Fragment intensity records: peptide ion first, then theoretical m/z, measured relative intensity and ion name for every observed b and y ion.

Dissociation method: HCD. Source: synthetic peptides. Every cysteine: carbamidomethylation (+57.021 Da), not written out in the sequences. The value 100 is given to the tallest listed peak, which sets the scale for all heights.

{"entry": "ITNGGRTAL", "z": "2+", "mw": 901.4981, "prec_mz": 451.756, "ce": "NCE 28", "moz": [132.1019,203.1390,215.1390,287.6690,304.1867,329.1819,344.6905,350.6905,386.2034,386.2090,395.2143,460.2878,517.3093,574.3307,599.3260,688.3737,771.4108,789.4213], "rel_int": [4,1,23,1,1,1,3,1,4,4,6,1,5,27,1,100,6,51], "assignment": ["y1","y2","b2","y6 2+","y3","b3","y7 2+","b7 2+","b4","b8 2+","y8 2+","y4","y5","y6","b6","y7","b8","y8"]}

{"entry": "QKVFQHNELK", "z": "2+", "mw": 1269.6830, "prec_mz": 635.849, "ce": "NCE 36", "moz": [147.1128,260.1969,356.2292,503.2824,640.3413,768.3999,915.4683,1014.5367], "rel_int": [100,17,16,32,48,10,51,41], "assignment": ["y1","y2","b3","y4","y5","y6","y7","y8"]}

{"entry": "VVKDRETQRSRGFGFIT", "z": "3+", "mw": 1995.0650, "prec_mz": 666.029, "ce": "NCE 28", "moz": [120.0655,199.1441,233.1496,442.2660,556.8122,584.8147,635.3386,678.3787,727.4097,777.9104,882.4686,939.0107], "rel_int": [65,19,18,28,12,13,100,21,31,55,34,11], "assignment": ["y1","b2","y2","b4","b9 2+","y10 2+","y11 2+","b11 2+","b6","y13 2+","b15 2+","b16 2+"]}

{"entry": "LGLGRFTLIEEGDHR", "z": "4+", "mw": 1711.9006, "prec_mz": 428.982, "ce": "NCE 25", "moz": [156.5926,171.1128,175.1190,214.1060,242.6168,249.1634,284.1969,285.8033,307.1381,312.1779,371.6594,373.2214,427.2048,428.2014,429.7634,477.2443,484.2263,484.7434,486.3055,497.3195,513.6036,514.9390,533.9461,550.8268,608.8015,613.2689,615.3481,644.3879,715.3628,742.3115,745.4355,855.3955,858.5196,968.4796,971.6036,1100.6462], "rel_int": [7,17,7,1,7,1,1,1,8,41,13,9,5,18,7,13,34,3,1,1,1,28,100,1,1,46,2,2,11,65,63,12,22,1,1,1], "assignment": ["y2 2+","b2","y1","y3 2+","y4 2+","b5 2+","b3","y7 3+","y5 2+","y2","y6 2+","b7 2+","y3","y7 2+","b8 2+","y12 3+","y4","y8 2+","b9 2+","b5","b14 3+","y13 3+","y14 3+","b10 2+","y10 2+","y5","b11 2+","b6","y12 2+","y6","b7","y7","b8","y8","b9","b10"]}

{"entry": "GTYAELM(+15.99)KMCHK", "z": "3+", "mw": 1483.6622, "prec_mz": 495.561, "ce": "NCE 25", "moz": [147.1128,159.0764,284.1717,322.1397,352.1725,393.1768,425.6902,444.2024,482.2323,522.2195,546.7536,575.2429,582.2722,601.2562,663.8038,669.7856,703.3378,714.3276,850.3732,963.4573,1092.4999], "rel_int": [4,25,1,2,1,1,3,2,8,1,17,2,58,1,100,1,1,1,2,1,1], "assignment": ["y1","b2","y2","b3","y5 2+","b4","y6 2+","y3","y7 2+","b5","y8 2+","y4","y9 2+","b10 2+","y10 2+","b11 2+","y5","y11 2+","y6","y7","y8"]}

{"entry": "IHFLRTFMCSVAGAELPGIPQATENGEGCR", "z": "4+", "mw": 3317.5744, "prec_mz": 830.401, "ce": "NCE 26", "moz": [175.1190,251.1503,392.1711,531.2673,574.2814,578.2351,609.7620,611.9761,647.3152,666.3041,692.2781,696.8494,732.3679,733.3798,743.3412,760.8787,796.3972,799.8832,821.3206,860.9185,917.4606,922.3683,965.9869,994.4977,1046.5604,1051.0397,1121.4640,1218.5167,1392.6915,1485.6750], "rel_int": [4,6,5,1,2,5,100,2,6,2,5,4,13,6,13,11,17,2,4,53,32,9,2,14,6,10,2,39,3,3], "assignment": ["y1","b2","y3","b14 3+","b15 3+","y5","y11 2+","b16 3+","b10 2+","y12 2+","y6","b11 2+","b12 2+","b20 3+","y14 2+","b13 2+","b14 2+","y15 2+","y7","b15 2+","b16 2+","y8","b17 2+","b18 2+","b8","b19 2+","y10","y11","b11","y14"]}

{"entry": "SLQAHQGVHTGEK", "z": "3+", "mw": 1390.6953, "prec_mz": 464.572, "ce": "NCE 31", "moz": [147.1128,201.1234,286.1454,329.1819,333.1719,333.1768,428.2196,434.2245,496.7491,532.2676,558.7809,571.2834,596.2969,727.3734,821.4265,855.4319], "rel_int": [26,56,22,13,14,14,15,34,88,100,15,29,96,55,13,33], "assignment": ["y1","b2","y5 2+","b3","b6 2+","y3","y8 2+","y4","y9 2+","y10 2+","b11 2+","y5","y11 2+","y7","b8","y8"]}

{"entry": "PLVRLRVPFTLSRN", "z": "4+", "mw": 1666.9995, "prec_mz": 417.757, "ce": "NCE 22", "moz": [133.0608,188.6006,211.1441,233.6604,245.1426,278.8606,289.1619,295.6665,311.2115,360.2343,368.2531,376.1939,393.9169,431.6116,460.6223,466.3136,486.6282,489.2780,512.6559,524.3229,539.8478,590.3717,646.9137,737.3940], "rel_int": [1,3,2,1,11,3,4,5,9,26,2,100,40,2,1,1,25,57,2,59,75,84,4,1], "assignment": ["y1","y3 2+","b2","b4 2+","y4 2+","b7 3+","y2","y5 2+","b8 3+","b9 3+","b6 2+","y3","b10 3+","b11 3+","b12 3+","b4","y12 3+","y4","b13 3+","y13 3+","b9 2+","b10 2+","b11 2+","y6"]}

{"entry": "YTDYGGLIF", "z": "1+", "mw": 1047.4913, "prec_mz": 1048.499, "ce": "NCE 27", "moz": [265.1183,279.1703,380.1452,392.2544,449.2758,506.2973,543.2086,600.2300,657.2515,770.3356,784.3876,883.4196], "rel_int": [8,10,35,1,1,2,8,10,29,100,1,29], "assignment": ["b2","y2","b3","y3","y4","y5","b4","b5","b6","b7","y7","b8"]}

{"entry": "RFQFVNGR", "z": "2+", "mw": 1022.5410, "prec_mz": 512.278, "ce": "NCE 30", "moz": [175.1190,232.1404,432.2354,445.2518,579.3038,592.3202,678.3722,720.3787,792.4152,849.4366,867.4471], "rel_int": [100,61,11,12,36,9,35,24,17,12,61], "assignment": ["y1","y2","b3","y4","b4","y5","b5","y6","b6","b7","y7"]}

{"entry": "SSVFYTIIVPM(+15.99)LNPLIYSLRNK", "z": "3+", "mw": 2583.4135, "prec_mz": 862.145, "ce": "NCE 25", "moz": [147.1128,261.1557,274.1397,417.2568,421.2082,552.3322,584.2715,685.3192,787.9398,798.4033,837.4740,894.0161,911.4873,950.5580,1001.0819,1010.5557,1082.6135,1103.6571,1156.1478,1574.8723], "rel_int": [2,2,2,1,3,1,7,4,100,7,47,67,4,24,43,3,19,5,4,7], "assignment": ["y1","y2","b3","y3","b4","y9 2+","b5","b6","y13 2+","b7","y14 2+","y15 2+","b8","y16 2+","y17 2+","b9","y18 2+","y9","y19 2+","y13"]}